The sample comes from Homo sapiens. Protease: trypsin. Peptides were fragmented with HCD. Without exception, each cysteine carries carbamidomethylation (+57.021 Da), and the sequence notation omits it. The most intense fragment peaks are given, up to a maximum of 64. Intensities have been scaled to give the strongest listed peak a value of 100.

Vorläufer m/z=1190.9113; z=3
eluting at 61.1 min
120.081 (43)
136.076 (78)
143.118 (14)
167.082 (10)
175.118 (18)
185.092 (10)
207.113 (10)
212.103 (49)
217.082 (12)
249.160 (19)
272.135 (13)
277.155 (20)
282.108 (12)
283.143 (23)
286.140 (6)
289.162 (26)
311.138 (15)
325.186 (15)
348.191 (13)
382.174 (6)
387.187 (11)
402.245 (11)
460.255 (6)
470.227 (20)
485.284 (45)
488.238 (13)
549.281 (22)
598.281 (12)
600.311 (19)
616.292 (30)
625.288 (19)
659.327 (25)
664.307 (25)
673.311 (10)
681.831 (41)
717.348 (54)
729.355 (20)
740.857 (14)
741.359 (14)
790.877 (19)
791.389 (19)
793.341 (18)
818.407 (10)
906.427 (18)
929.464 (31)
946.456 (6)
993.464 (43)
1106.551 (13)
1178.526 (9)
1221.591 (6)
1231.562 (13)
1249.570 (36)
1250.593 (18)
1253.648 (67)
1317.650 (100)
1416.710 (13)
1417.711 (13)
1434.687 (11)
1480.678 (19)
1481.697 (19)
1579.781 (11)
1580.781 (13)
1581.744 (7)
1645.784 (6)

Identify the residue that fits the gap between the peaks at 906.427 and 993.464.
The interval measures 87.037 and matches serine (S), residue mass 87.032.

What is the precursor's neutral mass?
3569.712 Da. Working: subtract the proton mass 1.00728 from the m/z, then multiply by 3.

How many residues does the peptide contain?
Peptide length = 33 residues.

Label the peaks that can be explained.
1317.650 is y11, 136.076 is immonium Y, 1253.648 is y11-64, 212.103 is internal-PN, 485.284 is y4-64, 993.464 is y8, 120.081 is immonium F, 1249.570 is b14, 929.464 is y8-64, 616.292 is b7, 289.162 is y2, 664.307 is y5, 659.327 is y11^2, 283.143 is internal-FY-28, 549.281 is y4, 470.227 is b5-18, 729.355 is y6-64, 277.155 is internal-YL, 600.311 is y5-64, 249.160 is internal-YL-28, 793.341 is y6, 175.118 is y1, 906.427 is y7, 325.186 is internal-PNL, 311.138 is internal-FY, 740.857 is y12^2, 741.359 is y12^2+i, 143.118 is a2, 1417.711 is y12-64+i, 1580.781 is y13-64+i, 272.135 is y2-17, 1106.551 is y9, 348.191 is internal-YLA, 488.238 is b5, 1231.562 is b14-18, 1416.710 is y12-64, 598.281 is b7-18, 217.082 is internal-DT, 402.245 is y3, 387.187 is b4, 1579.781 is y13-64, 673.311 is b8, 1178.526 is b13, 382.174 is internal-AFY, 286.140 is b3

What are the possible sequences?
AVDTTGAGDSFVGALAFYLAYYPNLSLEDM[Oxidation]LNR (0.99)

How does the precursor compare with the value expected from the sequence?
The calculated m/z equals 1190.9081; accordingly, the error equals +2.7 ppm.